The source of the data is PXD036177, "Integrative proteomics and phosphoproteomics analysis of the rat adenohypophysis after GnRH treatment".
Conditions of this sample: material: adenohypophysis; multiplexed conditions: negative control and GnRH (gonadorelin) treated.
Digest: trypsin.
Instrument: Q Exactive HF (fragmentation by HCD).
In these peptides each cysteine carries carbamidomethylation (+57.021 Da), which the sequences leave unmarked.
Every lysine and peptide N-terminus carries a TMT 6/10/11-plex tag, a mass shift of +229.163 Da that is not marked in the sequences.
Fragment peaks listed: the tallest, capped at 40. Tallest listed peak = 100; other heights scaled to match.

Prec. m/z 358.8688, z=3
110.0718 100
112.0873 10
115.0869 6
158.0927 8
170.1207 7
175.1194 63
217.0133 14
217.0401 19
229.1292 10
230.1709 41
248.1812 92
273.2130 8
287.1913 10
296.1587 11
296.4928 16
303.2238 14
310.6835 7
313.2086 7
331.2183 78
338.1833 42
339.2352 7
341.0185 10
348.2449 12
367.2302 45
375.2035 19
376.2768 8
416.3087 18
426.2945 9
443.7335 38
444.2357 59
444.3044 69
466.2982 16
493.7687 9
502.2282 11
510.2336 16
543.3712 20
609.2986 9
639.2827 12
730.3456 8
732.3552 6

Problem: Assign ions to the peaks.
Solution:
110.0718,immonium H
112.0873,immonium R-17
158.0927,y1-17
175.1194,y1
230.1709,cleaved tag
338.1833,y2
339.2352,a1
367.2302,b1
466.2982,b2
510.2336,y4
609.2986,y5

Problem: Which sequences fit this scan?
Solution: HVVGDYR
Confidence in the match: probable, 95%

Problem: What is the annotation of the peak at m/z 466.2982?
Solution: At m/z 466.2982 the ion is b2, which denotes the first 2 residues (HV), charge 1+.